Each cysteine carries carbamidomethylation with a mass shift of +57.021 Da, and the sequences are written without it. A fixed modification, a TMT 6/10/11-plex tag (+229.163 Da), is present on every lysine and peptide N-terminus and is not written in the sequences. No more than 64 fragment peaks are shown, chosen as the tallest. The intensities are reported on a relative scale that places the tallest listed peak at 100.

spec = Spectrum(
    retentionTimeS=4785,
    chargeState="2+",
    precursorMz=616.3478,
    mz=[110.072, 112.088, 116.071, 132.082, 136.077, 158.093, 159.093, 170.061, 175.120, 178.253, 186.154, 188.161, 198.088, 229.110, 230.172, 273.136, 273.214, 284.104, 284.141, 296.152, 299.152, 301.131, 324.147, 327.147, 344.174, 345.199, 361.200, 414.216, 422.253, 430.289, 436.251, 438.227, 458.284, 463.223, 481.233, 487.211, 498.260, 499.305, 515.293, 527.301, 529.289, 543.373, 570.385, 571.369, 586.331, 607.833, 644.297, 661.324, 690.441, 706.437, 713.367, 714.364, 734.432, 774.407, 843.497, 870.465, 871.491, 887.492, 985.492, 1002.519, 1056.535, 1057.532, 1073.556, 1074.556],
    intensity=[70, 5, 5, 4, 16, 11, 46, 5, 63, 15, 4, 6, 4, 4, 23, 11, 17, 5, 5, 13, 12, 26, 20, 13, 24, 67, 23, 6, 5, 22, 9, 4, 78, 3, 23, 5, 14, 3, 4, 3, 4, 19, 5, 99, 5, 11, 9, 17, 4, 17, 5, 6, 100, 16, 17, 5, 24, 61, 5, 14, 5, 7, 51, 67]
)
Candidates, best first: {"DLIYHWR": 0.99}
Precursor error: +8.0 ppm
Share of listed intensity explained: 77%
Protein match: Type III pantothenate kinase (coaX, B8FZE5)
Position in protein: 21-27
Order taken from the database: none
Annotated peaks: 110.072 imm. H, 112.088 imm. R-NH3, 136.077 imm. Y, 158.093 y1-NH3, 159.093 imm. W, 175.120 y1, 230.172 whole tag, 273.136 int(YH-CO), 296.152 int(HW-CO), 301.131 int(YH), 324.147 int(HW), 344.174 y2-NH3, 345.199 b1, 361.200 y2, 414.216 int(IYH), 430.289 a2, 436.251 b5^2, 458.284 b2, 481.233 y3-NH3, 487.211 int(YHW), 498.260 y3, 527.301 int(LIYH), 529.289 b6^2, 543.373 a3, 571.369 b3, 607.833 prec-NH3^2, 644.297 y4-NH3, 661.324 y4, 706.437 a4, 734.432 b4, 774.407 y5, 843.497 a5, 870.465 y6-NH3, 871.491 b5, 887.492 y6

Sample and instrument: The origin of the sample is Desulfitobacterium hafniense DCB-2. Sample conditions: strain: DCB-2; material: cells; extract: OFF-Gel peptide fraction; fraction: 10. The proteins were cleaved with trypsin. The peptide ions were fragmented by HCD; the mass spectrometer was Orbitrap Fusion Lumos.